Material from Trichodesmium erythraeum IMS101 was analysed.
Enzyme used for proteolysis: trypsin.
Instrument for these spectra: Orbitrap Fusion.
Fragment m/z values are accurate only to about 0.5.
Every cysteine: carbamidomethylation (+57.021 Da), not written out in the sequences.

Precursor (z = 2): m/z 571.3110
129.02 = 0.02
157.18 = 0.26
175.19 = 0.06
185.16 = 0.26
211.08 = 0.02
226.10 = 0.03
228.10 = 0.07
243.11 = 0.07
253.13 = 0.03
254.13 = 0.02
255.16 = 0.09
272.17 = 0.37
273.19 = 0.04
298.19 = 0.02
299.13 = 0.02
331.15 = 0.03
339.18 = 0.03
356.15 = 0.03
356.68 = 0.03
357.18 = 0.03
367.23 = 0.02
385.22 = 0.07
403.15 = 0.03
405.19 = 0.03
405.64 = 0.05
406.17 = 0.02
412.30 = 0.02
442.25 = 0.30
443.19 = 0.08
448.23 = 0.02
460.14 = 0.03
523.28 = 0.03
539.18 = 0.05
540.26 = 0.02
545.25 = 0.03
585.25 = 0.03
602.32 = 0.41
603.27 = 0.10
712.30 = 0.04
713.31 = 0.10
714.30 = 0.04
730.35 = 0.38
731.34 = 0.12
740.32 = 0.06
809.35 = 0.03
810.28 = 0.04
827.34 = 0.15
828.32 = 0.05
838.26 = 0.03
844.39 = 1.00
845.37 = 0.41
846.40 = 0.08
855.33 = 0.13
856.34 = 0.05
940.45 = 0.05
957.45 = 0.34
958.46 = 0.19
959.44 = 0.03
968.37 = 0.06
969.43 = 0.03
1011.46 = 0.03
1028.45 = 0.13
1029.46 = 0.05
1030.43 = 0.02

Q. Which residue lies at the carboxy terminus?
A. Arginine (R).

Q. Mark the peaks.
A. 175.19 (y1 +R); 272.17 (y2 +P); 385.22 (y3 +L); 442.25 (y4 +G); 602.32 (y5 +C); 730.35 (y6 +Q); 844.39 (y7 +N); 957.45 (y8 +I); 1028.45 (y9 +A); 185.16 (b2 +LA); 298.19 (b3 +I); 412.30 (b4 +N); 540.26 (b5 +Q); 255.16 (y2-NH3); 367.23 (y3-H2O); 585.25 (y5-NH3); 712.30 (y6-H2O); 713.31 (y6-NH3); 827.34 (y7-NH3); 940.45 (y8-NH3); 1011.46 (y9-NH3); 523.28 (b5-NH3); 740.32 (b7-NH3); 157.18 (a2 or y1-H2O); 443.19 (y4 iso1); 603.27 (y5 iso1); 714.30 (y6-NH3 iso1); 731.34 (y6 iso1); 828.32 (y7-NH3 iso1); 845.37 (y7 iso1); 958.46 (y8 iso1); 1029.46 (y9 iso1)

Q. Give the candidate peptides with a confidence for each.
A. LAINQCGLPR
Confidence in the match: firm

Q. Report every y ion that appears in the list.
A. y1, y2, y3, y4, y5, y6, y7, y8 and y9.